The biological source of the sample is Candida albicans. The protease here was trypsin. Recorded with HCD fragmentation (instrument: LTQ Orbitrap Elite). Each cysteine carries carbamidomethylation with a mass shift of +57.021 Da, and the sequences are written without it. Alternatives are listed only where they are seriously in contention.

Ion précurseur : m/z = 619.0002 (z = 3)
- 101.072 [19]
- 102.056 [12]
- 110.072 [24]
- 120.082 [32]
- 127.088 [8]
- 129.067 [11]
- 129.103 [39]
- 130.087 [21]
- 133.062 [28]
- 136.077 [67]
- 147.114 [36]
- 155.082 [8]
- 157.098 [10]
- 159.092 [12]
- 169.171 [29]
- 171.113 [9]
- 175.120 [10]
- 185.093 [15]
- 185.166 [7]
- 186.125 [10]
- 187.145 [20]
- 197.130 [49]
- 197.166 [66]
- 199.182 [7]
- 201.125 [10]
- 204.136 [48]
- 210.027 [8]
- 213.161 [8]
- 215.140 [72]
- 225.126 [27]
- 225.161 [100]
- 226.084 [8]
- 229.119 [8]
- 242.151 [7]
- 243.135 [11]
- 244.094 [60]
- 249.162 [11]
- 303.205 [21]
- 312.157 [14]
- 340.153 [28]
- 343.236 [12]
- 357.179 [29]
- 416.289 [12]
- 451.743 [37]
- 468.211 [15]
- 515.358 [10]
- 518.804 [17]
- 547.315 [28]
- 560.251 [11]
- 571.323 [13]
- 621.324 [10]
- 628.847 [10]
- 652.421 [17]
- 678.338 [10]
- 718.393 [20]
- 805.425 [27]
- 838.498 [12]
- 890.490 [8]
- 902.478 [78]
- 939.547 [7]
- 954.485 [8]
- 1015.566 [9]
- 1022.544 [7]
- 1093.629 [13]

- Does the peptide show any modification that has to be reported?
  None to report.

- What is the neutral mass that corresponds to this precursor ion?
  Subtract 1.00728 from the m/z and multiply the result by 3: 1853.979 Da.

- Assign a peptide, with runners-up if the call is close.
  ELDQLYGPTWHVIVGK
Confidence: 99%

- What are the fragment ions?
  imm. Q 101.072; a1 102.056; imm. H 110.072; y1-H2O 129.103; y1-NH3 130.087; imm. Y 136.077; y1 147.114; imm. W 159.092; y2-H2O 186.125; y2 204.136; a2 215.140; b2-H2O 225.126; b2 243.135; y3 303.205; b3-H2O 340.153; int LDQ 357.179; y4 416.289; b4-H2O 468.211; y5 515.358; y9 2+ 518.804; y10 2+ 547.315; y11 2+ 628.847; y6 652.421; y7 838.498; y8 939.547; y10 1093.629